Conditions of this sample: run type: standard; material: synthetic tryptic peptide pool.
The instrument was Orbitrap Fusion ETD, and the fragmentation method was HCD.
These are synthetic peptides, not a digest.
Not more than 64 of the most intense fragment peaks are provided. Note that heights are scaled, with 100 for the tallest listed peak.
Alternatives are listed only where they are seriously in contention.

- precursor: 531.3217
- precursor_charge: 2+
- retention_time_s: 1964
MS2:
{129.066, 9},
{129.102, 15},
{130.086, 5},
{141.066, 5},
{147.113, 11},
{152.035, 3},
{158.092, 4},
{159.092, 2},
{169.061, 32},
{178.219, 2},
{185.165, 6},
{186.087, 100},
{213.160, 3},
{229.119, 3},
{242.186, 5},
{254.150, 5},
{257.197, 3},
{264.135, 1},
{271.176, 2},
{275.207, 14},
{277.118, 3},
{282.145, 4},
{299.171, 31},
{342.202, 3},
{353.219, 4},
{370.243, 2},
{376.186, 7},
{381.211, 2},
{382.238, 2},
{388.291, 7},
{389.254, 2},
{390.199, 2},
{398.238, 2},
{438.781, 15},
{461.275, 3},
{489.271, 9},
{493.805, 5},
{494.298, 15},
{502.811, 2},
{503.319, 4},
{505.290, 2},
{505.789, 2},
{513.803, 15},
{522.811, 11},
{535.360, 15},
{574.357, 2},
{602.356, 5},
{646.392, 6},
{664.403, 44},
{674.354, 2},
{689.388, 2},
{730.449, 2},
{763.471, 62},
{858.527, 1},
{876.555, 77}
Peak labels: 147.113 y1 | 275.207 y2 | 388.291 y3 | 535.360 y4 | 664.403 y5 | 763.471 y6 | 382.238 y6^2 | 876.555 y7 | 438.781 y7^2 | 502.811 y8^2 | 186.087 b2 | 299.171 b3 | 398.238 b4 | 674.354 b6 | 129.102 y1-H2O | 130.086 y1-NH3 | 257.197 y2-H2O | 646.392 y5-H2O | 493.805 y8-H2O^2 | 494.298 y8-NH3^2 | 169.061 b2-NH3 | 282.145 b3-NH3 | 381.211 b4-NH3 | 158.092 a2 | 271.176 a3 | 370.243 a4 | 522.811 prec-NH3^2 | 185.165 int(LV-CO) | 213.160 int(LV) | 229.119 int(VE) | 242.186 int(LK) | 277.118 int(EF) | 342.202 int(LVE) | 376.186 int(VEF) | 389.254 int(FLK) | 390.199 int(EFL) | 489.271 int(LVEF)
Proposed peptide: GQLVEFLKK
P(correct): 99%
Theoretical neutral mass: 1060.6281 Da
Matched intensity: 88%
Bond coverage: 8 of 8
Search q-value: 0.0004
Residues whose order the peaks leave open: none